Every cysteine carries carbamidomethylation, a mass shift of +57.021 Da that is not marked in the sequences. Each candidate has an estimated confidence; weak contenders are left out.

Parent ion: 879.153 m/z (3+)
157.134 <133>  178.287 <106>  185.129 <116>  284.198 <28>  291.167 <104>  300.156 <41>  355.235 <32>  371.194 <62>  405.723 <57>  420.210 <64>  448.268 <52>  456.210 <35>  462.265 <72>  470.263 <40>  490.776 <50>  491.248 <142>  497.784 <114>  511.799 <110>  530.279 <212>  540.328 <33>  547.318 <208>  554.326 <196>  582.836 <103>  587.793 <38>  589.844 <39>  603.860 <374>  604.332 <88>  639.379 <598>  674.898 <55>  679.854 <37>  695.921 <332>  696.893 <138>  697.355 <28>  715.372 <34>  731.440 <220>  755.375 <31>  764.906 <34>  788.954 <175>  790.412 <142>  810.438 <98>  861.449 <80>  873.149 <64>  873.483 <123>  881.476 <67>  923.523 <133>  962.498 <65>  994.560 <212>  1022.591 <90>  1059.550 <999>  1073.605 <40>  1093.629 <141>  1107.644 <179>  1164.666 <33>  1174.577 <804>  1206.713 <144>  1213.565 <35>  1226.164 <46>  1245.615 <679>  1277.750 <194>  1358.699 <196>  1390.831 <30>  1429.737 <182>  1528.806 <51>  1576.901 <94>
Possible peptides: {"ALPDDKLQLIVAIADPTAWIAEGSK": "99%"}
Elemental formula: C120H195N29O37; Calculated mass: 2634.4269 Da; Backbone bonds with an ion: 16 of 24; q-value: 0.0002; Protein match: Exoribonuclease 2 (rnb, Q8X7D6); Observed mass: 2634.437 Da; Stretches of unproven order: A1-L2, P3-Q8, G23-K25
Fragment matches:
157.134 <133>[a2]  178.287 <106>[unknown]  185.129 <116>[b2]  284.198 <28>[internal-IVA]  291.167 <104>[y3]  300.156 <41>[internal-IAD]  355.235 <32>[internal-LQL]  371.194 <62>[internal-AIAD]  405.723 <57>[unknown]  420.210 <64>[y4]  448.268 <52>[unknown]  456.210 <35>[internal-PDDK]  462.265 <72>[unknown]  470.263 <40>[unknown]  490.776 <50>[unknown]  491.248 <142>[y5]  497.784 <114>[b9^2]  511.799 <110>[unknown]  530.279 <212>[y10^2]  540.328 <33>[unknown]  547.318 <208>[unknown]  554.326 <196>[b10^2]  582.836 <103>[unknown]  587.793 <38>[y11^2]  589.844 <39>[unknown]  603.860 <374>[b11^2]  604.332 <88>[y6]  639.379 <598>[b12^2]  674.898 <55>[unknown]  679.854 <37>[y13^2]  695.921 <332>[b13^2]  696.893 <138>[unknown]  697.355 <28>[internal-PDDKLQ]  715.372 <34>[y14^2]  731.440 <220>[b14^2]  755.375 <31>[unknown]  764.906 <34>[y15^2]  788.954 <175>[b15^2]  790.412 <142>[y7]  810.438 <98>[unknown]  861.449 <80>[y8]  873.149 <64>[p-18^3]  873.483 <123>[p-17^3]  881.476 <67>[b8]  923.523 <133>[b18^2]  962.498 <65>[y9]  994.560 <212>[b9]  1022.591 <90>[unknown]  1059.550 <999>[y10]  1073.605 <40>[unknown]  1093.629 <141>[unknown]  1107.644 <179>[b10]  1164.666 <33>[unknown]  1174.577 <804>[y11]  1206.713 <144>[b11]  1213.565 <35>[unknown]  1226.164 <46>[y23^2]  1245.615 <679>[y12]  1277.750 <194>[b12]  1358.699 <196>[y13]  1390.831 <30>[b13]  1429.737 <182>[y14]  1528.806 <51>[y15]  1576.901 <94>[b15]

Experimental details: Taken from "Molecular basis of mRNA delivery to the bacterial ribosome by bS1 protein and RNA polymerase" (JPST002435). Taxonomy: Escherichia coli. Sample details: fraction: peptide SEC fraction 6. Cleavage enzyme: trypsin. Tandem mass spectra were obtained on Orbitrap Fusion Lumos by means of HCD fragmentation.